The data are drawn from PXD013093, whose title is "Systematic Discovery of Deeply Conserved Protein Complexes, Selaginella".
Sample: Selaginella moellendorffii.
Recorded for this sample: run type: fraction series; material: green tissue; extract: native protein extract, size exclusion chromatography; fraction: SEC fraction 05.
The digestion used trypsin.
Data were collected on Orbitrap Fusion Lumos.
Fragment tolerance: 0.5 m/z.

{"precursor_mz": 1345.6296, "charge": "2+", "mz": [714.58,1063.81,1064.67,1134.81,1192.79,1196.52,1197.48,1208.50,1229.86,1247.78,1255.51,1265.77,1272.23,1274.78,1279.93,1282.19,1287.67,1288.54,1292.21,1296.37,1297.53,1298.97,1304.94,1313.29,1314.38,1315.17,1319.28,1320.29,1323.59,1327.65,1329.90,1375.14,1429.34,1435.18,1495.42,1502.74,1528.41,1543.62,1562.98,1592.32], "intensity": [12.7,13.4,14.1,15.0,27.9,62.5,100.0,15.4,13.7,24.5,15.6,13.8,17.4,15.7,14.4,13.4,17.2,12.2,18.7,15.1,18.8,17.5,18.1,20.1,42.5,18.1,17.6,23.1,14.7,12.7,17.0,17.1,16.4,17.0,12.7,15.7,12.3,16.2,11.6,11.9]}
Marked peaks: {"y(6)": 714.58, "y(10)": 1192.79}
Sequence: LPM(+15.99)NEEGEIDLAAVESM(+15.99)DPEELVK
Certainty: about even, 60%
Other possibilities: MVDSSSSDSSSDEEVRNPPAKAVPAK (less likely, 5%)
Measured neutral mass: 2689.245 Da